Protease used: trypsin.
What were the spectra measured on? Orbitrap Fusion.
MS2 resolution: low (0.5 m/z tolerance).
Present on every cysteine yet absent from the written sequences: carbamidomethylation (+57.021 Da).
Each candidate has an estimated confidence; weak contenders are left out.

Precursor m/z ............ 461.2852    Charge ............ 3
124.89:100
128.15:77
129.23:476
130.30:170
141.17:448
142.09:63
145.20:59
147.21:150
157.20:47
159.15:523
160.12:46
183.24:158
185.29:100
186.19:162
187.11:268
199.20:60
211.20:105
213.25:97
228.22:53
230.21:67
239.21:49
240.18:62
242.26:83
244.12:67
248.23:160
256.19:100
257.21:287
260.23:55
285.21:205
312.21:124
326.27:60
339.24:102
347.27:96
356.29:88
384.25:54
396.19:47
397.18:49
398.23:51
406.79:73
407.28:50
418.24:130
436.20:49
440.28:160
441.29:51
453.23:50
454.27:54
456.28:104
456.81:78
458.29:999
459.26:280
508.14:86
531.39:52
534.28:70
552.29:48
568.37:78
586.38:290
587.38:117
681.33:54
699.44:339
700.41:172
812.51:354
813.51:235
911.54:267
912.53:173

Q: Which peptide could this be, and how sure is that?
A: GEGAGVVLLKPLTK [almost certain, 99%]

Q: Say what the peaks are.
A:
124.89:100 [none]
128.15:77 [none]
129.23:476 [y1-H2O]
130.30:170 [none]
141.17:448 [none]
142.09:63 [none]
145.20:59 [none]
147.21:150 [y1]
157.20:47 [none]
159.15:523 [a2]
160.12:46 [none]
183.24:158 [none]
185.29:100 [none]
186.19:162 [none]
187.11:268 [b2]
199.20:60 [none]
211.20:105 [none]
213.25:97 [none]
228.22:53 [none]
230.21:67 [none]
239.21:49 [none]
240.18:62 [none]
242.26:83 [none]
244.12:67 [b3]
248.23:160 [y2]
256.19:100 [none]
257.21:287 [none]
260.23:55 [none]
285.21:205 [none]
312.21:124 [none]
326.27:60 [none]
339.24:102 [none]
347.27:96 [none]
356.29:88 [none]
384.25:54 [none]
396.19:47 [none]
397.18:49 [none]
398.23:51 [none]
406.79:73 [y7++]
407.28:50 [none]
418.24:130 [none]
436.20:49 [none]
440.28:160 [y4-H2O]
441.29:51 [none]
453.23:50 [b6-H2O]
454.27:54 [none]
456.28:104 [y8++]
456.81:78 [none]
458.29:999 [y4]
459.26:280 [y4 isotope]
508.14:86 [none]
531.39:52 [none]
534.28:70 [y10++]
552.29:48 [b7-H2O]
568.37:78 [none]
586.38:290 [y5]
587.38:117 [y5 isotope]
681.33:54 [none]
699.44:339 [y6]
700.41:172 [y6 isotope]
812.51:354 [y7]
813.51:235 [y7 isotope]
911.54:267 [y8]
912.53:173 [y8 isotope]

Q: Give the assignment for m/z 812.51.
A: At m/z 812.51 the ion is y7, which denotes the last 7 residues (LLKPLTK), charge 1+.

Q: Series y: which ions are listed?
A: y1, y2, y4, y5, y6, y7, y8 and y10.

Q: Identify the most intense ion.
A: m/z 458.29 represents y4, namely the last 4 residues (PLTK), charge 1+.

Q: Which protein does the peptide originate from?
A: Beta-ketoacyl synthase (Tery_3819, Q10Y11), residues 242 to 255.